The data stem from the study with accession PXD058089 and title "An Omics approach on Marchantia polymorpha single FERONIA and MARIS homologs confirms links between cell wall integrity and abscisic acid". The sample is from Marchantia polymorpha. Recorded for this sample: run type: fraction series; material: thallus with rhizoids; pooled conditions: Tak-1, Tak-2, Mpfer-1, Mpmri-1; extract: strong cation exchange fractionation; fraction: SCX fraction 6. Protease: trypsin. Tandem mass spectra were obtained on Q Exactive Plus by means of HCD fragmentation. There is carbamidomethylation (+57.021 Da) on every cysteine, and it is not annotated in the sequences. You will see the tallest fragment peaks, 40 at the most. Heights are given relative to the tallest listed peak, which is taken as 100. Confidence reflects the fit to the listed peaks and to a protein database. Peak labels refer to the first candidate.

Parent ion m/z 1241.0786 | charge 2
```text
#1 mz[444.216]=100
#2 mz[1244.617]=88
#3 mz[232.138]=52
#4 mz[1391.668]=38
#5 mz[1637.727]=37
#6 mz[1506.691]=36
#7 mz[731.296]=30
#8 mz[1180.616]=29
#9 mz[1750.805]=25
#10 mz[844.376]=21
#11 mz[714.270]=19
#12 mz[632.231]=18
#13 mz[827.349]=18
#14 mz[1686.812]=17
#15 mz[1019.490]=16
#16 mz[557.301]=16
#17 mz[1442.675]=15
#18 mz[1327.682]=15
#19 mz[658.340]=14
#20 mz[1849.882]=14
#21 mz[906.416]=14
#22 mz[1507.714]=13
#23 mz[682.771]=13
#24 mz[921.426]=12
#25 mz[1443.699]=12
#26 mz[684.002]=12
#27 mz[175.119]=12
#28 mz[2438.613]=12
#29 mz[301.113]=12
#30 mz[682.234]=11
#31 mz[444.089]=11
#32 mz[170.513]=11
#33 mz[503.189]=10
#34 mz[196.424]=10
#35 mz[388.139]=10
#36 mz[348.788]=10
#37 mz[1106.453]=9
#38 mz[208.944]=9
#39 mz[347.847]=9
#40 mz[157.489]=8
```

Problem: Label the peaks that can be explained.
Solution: 175.119 = y_1 +R; 232.138 = y_2 +G; 444.216 = y_4 +PD; 557.301 = y_5 +L; 658.340 = y_6 +T; 906.416 = y_8 +TM[Oxidation]; 1019.490 = y_9 +L; 1244.617 = y_11 +PQ; 1391.668 = y_12 +F; 1506.691 = y_13 +D; 1637.727 = y_14 +M; 1750.805 = y_15 +L; 1849.882 = y_16 +V; 301.113 = b_3 +GNE; 503.189 = b_5 +MA; 632.231 = b_6 +E; 731.296 = b_7 +V; 844.376 = b_8 +L; 1180.616 = y_11-CH4SO; 1327.682 = y_12-CH4SO; 714.270 = b_7-NH3; 827.349 = b_8-NH3

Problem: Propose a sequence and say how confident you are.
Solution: GNEMAEVLMDFPQLTM[Oxidation]TLPDGR, probability 99%

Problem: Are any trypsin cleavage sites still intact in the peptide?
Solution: None were missed.

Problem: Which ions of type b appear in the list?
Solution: b3, b5, b6, b7 and b8.